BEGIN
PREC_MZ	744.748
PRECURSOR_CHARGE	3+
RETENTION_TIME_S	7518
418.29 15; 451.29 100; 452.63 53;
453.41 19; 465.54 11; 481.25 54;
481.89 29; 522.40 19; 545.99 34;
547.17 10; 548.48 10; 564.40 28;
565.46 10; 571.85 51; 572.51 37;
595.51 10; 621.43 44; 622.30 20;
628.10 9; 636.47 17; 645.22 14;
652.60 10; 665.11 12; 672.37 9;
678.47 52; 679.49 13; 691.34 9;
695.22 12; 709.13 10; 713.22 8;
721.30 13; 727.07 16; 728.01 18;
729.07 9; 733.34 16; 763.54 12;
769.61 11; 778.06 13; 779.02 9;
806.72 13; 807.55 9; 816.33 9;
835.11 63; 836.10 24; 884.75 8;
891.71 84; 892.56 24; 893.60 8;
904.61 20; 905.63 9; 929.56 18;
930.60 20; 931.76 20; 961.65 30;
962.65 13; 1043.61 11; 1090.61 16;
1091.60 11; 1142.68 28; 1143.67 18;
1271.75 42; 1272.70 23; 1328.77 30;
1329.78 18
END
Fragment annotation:
* 418.29 = b1
* 451.29 = y1
* 481.25 = y7(2+)
* 545.99 = y8(2+)
* 564.40 = y2
* 565.46 = y2 M+1
* 571.85 = b8(2+)
* 595.51 = y9(2+)
* 621.43 = y3
* 622.30 = y3 M+1
* 636.47 = b9(2+)
* 652.60 = y10(2+)
* 665.11 = b10(2+)
* 678.47 = y4
* 679.49 = y4 M+1
* 709.13 = y11(2+)
* 778.06 = b12(2+)
* 806.72 = b13(2+) or y13-NH3(2+)
* 807.55 = y5
* 835.11 = b14(2+)
* 891.71 = b15(2+)
* 904.61 = y6
* 905.63 = y6 M+1
* 929.56 = b6
* 961.65 = y7
* 962.65 = y7 M+1
* 1043.61 = b7
* 1090.61 = y8
* 1091.60 = y8 M+1
* 1142.68 = b8
* 1143.67 = b8 M+1
* 1271.75 = b9
* 1272.70 = b9 M+1
* 1328.77 = b10
* 1329.78 = b10 M+1
Rank 1: [+304.2071]-IEGPDLNVEGPEGGLK[+304.2071]
Confidence in the match: firm
Close rivals: nothing close
Modifications: a TMTpro tag on the N-terminus and a TMTpro tag on K16
Calculated mass: 2231.2295 Da
Measured neutral mass: 2231.222 Da
Specificity: one end was not made by the enzyme
Stretches of unproven order: E2-D5

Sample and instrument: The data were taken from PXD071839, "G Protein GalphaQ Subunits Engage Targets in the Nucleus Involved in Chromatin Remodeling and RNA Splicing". Source species: Homo sapiens. Recorded for this sample: strain: HEK293A; material: cells; extract: streptavidin pulldown of biotinylated proteins; multiplexed conditions: Galphaq(Q209L)-TurboID, Galphaq(wild type)-TurboID, TurboID-CaaX control. The proteins underwent trypsin digestion. Tandem mass spectra were obtained on Orbitrap Fusion by means of CID fragmentation. Fragments were measured at unit resolution, so match them within 0.5 m/z.